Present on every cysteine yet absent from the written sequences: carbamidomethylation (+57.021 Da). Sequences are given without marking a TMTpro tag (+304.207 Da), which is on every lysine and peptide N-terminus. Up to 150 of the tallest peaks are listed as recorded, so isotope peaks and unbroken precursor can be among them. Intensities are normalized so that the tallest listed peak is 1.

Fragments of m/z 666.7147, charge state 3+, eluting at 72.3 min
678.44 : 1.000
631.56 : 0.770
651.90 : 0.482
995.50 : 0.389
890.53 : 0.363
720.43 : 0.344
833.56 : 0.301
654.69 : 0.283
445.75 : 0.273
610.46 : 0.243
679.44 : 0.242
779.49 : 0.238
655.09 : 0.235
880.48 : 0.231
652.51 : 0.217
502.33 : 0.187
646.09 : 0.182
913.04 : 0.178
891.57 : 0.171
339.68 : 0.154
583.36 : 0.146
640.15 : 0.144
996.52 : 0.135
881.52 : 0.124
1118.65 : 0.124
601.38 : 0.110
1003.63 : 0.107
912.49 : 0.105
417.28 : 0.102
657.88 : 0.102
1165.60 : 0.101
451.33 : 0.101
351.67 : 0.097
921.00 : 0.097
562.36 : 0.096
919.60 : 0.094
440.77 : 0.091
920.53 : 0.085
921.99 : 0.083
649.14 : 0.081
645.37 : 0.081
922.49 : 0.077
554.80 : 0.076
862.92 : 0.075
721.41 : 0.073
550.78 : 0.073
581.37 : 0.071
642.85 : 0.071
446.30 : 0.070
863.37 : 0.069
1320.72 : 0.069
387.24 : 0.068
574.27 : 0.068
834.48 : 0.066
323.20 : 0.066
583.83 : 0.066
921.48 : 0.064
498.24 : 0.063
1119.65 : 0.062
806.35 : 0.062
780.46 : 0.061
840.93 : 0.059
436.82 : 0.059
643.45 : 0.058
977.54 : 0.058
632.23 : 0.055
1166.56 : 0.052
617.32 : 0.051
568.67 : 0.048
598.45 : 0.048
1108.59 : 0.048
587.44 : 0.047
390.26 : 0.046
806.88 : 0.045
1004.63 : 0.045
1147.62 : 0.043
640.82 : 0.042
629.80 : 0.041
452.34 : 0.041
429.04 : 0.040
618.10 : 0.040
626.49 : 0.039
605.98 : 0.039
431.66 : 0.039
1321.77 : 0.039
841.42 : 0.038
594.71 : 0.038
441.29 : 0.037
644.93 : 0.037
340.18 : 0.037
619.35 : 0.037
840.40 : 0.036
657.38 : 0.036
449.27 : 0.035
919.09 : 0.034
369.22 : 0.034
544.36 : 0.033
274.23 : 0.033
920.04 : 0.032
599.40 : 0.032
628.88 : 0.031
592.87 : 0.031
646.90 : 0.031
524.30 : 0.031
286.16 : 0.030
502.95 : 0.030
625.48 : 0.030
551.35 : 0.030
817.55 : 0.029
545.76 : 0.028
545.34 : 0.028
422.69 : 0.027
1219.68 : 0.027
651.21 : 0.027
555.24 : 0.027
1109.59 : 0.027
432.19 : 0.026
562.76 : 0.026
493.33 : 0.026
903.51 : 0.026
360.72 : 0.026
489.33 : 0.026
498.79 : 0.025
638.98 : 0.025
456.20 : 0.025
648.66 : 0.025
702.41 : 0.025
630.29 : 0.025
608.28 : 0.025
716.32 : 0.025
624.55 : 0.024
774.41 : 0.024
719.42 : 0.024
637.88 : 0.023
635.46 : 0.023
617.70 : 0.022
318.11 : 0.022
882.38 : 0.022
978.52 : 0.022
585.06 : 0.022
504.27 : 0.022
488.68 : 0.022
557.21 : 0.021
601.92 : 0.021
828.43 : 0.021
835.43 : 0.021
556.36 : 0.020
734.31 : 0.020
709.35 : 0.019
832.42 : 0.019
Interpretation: GSLTGLGLDTTPGHLVR (confidence 0.99)
Mods: only the fixed ones
Precursor error: -0.4 ppm
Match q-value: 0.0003
Protein match: Glycerol kinase (KY5_7303, A0A291QKV0)
Location: 351-367
Neutral mass: 1997.122 Da
Residues the ladder does not order: G1-S2, T4-G5
Assigned peaks: 678.44 = y6 | 651.90 = b11-18^2 | 995.50 = y9 | 890.53 = b7 | 720.43 = b5 | 833.56 = b6 | 610.46 = b10^2 | 679.44 = y6 M+1 | 779.49 = y7 | 880.48 = y8 | 502.33 = b8^2 | 891.57 = b7 M+1 | 339.68 = y6^2 | 583.36 = y11^2 | 640.15 = y12^2 | 996.52 = y9 M+1 | 881.52 = y8 M+1 | 1118.65 = b9 | 601.38 = b10-18^2 | 1003.63 = b8 | 912.49 = b16^2 | 417.28 = b6^2 | 1165.60 = y11 | 562.36 = b3 | 440.77 = y8^2 | 645.37 = b4-18 | 721.41 = b5 M+1 | 581.37 = y5 | 1320.72 = b11 | 387.24 = y3 | 834.48 = b6 M+1 | 1119.65 = b9 M+1 | 780.46 = y7 M+1 | 1166.56 = y11 M+1 | 1108.59 = y10 | 1004.63 = b8 M+1 | 1321.77 = b11 M+1 | 449.27 = b2 | 544.36 = b3-18 | 274.23 = y2 | 524.30 = y4 | 1219.68 = b10 | 1109.59 = y10 M+1 | 702.41 = b5-18

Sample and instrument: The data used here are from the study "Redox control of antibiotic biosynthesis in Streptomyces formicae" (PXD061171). Derived from Streptomyces formicae. Experimental condition: material: whole-cell biomass; medium: SFM agar; time: 5 days growth. The protease used was trypsin. Instrument used: Orbitrap Eclipse. Fragmentation used: CID. MS2 resolution: low (0.5 m/z tolerance).